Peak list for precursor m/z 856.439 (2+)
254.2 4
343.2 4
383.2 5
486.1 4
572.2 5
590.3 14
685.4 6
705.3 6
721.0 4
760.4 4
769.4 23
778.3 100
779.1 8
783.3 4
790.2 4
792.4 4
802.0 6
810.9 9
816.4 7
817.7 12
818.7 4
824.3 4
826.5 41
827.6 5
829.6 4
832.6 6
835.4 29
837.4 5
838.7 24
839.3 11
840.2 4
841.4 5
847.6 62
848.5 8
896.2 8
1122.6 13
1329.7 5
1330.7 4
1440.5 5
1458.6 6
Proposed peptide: RPEMLLRPESC(cam)PAR
Confidence: 0.99
Other candidates: none found
Modified residues: carbamidomethylation on C11; Elemental formula: C71H122N24O21S2; Calculated monoisotopic mass: 1710.8658 Da; Intensity explained: 54%; Protein match: Agrin (AGRN, O00468); Measured neutral mass: 1710.863 Da; Order not fixed by the main ion series: M4-R7, P8-E9, S10-C11, P12-R14
What each peak is:
254.2 4 b2
343.2 4 y3
383.2 5 b3
486.1 4 ?
572.2 5 y5-H2O
590.3 14 y5
685.4 6 b11^2
705.3 6 ?
721.0 4 y12-H2O^2
760.4 4 ?
769.4 23 b13^2 or y13-H2O^2
778.3 100 y13^2
779.1 8 ?
783.3 4 ?
790.2 4 ?
792.4 4 ?
802.0 6 ?
810.9 9 ?
816.4 7 y7
817.7 12 ?
818.7 4 ?
824.3 4 ?
826.5 41 ?
827.6 5 ?
829.6 4 ?
832.6 6 ?
835.4 29 ?
837.4 5 ?
838.7 24 ?
839.3 11 ?
840.2 4 ?
841.4 5 ?
847.6 62 precursor-H2O^2
848.5 8 ?
896.2 8 ?
1122.6 13 b9
1329.7 5 y11
1330.7 4 y11 13C
1440.5 5 ?
1458.6 6 y12

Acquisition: Organism(s): Homo sapiens. The proteins had been digested by trypsin. The fragmentation method was CID, and the measurements were made on Orbitrap Fusion. Expect fragment mass errors of up to 0.5 m/z.